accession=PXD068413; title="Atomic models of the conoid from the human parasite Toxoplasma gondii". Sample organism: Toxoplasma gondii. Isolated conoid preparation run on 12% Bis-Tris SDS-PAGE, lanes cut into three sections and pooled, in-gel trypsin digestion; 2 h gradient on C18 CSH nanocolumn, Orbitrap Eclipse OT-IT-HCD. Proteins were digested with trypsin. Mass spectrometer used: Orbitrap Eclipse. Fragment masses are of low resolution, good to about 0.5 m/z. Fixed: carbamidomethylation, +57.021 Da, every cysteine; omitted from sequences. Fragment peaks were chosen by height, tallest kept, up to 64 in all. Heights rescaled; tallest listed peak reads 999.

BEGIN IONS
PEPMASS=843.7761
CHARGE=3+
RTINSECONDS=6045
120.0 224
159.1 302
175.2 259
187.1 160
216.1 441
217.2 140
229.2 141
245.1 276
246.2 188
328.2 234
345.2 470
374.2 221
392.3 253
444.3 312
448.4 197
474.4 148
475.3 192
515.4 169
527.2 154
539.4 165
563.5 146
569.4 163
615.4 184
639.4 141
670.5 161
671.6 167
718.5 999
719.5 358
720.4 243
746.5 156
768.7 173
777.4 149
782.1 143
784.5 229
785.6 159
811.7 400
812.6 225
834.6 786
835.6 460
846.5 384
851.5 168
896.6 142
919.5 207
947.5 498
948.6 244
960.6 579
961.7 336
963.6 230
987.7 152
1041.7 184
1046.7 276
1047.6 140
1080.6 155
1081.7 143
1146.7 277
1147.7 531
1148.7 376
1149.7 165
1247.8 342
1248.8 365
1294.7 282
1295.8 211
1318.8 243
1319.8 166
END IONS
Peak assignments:
y1	175.2
y2	246.2
y4	474.4
y6	718.5
y7	846.5
y8	960.6
y9	1146.7
y10	1247.8
y11	1318.8
b2	216.1
b4	444.3
b8	784.5
y2-NH3	229.2
b12-H2O	1080.6
a5	515.4
b3-NH3 or y3-NH3	328.2
b3 or y3	345.2
Imm-F	120.0
Imm-W	159.1
y6 M+1	719.5
y8 M+1	961.7
y11 M+1	1319.8
Putative peptide: SQEVVAGIVGGTLATWNQPFEVAR
Reliability: 99%
Precursor error: +1.6 ppm | Intensity explained: 41% | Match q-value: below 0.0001 | Protein: MC family transporter, putative (TGME49_249702, A0A125YVW4) | Taxon: Toxoplasma gondii | Observed mass: 2528.306 Da | Stretches of unproven order: S1-Q2, E3-V4, V5-I8, V9-L13, P19-F20, E21-V22